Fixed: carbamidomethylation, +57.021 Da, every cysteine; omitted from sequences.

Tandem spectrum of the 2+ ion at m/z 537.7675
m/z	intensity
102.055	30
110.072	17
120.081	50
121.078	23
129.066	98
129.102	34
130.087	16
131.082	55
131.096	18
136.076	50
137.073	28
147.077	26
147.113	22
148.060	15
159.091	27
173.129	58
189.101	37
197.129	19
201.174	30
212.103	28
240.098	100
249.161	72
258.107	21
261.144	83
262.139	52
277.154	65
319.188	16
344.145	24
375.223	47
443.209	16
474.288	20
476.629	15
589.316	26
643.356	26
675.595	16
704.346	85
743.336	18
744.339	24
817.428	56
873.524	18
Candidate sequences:
#1 EQIDDVLDK [secure, 99%]
Modifications: none; Explained intensity: 36%; Bond coverage: 7 of 8; Protein match: Calnexin (LOC112279926, A0A2K1KUN5); Position in protein: 454-462; Taxon: Physcomitrium patens; Order not fixed by the main ion series: E1-Q2
What each peak is: 147.113 is y1 | 262.139 is y2 | 375.223 is y3 | 474.288 is y4 | 589.316 is y5 | 704.346 is y6 | 817.428 is y7 | 258.107 is b2 | 129.102 is y1-18 | 130.087 is y1-17 | 240.098 is b2-18 | 102.055 is a1 | 344.145 is internal IDD

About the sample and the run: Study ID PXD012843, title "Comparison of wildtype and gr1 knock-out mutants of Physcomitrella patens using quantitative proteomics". This one is from Physcomitrium patens. Sample details: material: protonema; treatment: high light; time: 1 h; mixed genotypes: wild type background (plastid roGFP2 sensor line) and gr1 knockout. Digestion: trypsin. Mass spectrometer: Q Exactive. Fragmentation method: HCD.